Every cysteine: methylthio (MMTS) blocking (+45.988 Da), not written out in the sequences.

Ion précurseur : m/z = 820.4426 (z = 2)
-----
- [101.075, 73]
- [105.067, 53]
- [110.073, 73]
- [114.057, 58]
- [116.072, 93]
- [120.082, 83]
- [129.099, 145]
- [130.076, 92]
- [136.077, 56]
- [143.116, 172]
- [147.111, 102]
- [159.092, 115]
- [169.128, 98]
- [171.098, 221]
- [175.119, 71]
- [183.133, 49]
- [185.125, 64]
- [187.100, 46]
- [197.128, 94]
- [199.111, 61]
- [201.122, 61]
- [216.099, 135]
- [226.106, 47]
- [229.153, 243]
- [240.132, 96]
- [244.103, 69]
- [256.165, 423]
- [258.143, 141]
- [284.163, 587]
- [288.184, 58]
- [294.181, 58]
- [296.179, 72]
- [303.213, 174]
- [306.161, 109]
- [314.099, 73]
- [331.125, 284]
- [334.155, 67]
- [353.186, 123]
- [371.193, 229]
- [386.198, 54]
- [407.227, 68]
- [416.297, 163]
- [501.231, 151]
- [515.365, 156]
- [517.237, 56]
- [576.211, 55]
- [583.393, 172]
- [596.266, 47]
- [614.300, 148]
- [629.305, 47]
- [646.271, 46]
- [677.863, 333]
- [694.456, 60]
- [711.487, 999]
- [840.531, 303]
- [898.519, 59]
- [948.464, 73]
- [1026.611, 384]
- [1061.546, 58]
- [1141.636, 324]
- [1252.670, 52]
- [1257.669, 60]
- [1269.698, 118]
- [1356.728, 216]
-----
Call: [+42.0106]-AGLSQDWEPVVIRK (prob. 99%)
Modifications: acetylation on the N-terminus
Monoisotopic mass: 1638.8730 Da
Precursor mass error: -1.4 ppm
Intensity explained: 60%
Backbone bonds with an ion: 11 of 13
Source protein: HTH cro/C1-type domain-containing protein (KY290_011711, A0ABQ7W1F7)
Organism: Solanum tuberosum
Precursor neutral mass: 1638.871 Da
What each peak is:
* 114.057 = b1
* 147.111 = y1
* 159.092 = immonium W
* 197.128 = internal-PV
* 201.122 = internal-LS
* 216.099 = internal-SQ
* 240.132 = internal-GLS-18
* 256.165 = a3
* 258.143 = internal-GLS
* 284.163 = b3
* 303.213 = y2
* 331.125 = internal-SQD
* 353.186 = b4-18
* 371.193 = b4
* 416.297 = y3
* 515.365 = y4
* 596.266 = b6-18
* 694.456 = y6-17
* 711.487 = y6
* 840.531 = y7
* 1026.611 = y8
* 1141.636 = y9
* 1252.670 = y10-17
* 1269.698 = y10
* 1356.728 = y11

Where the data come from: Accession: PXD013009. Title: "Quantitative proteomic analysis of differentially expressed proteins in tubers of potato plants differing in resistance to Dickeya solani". The analysed material came from Solanum tuberosum. Experimental condition: material: tuber tissue. Peptides were generated by digestion with trypsin. The instrument in this experiment was Q Exactive.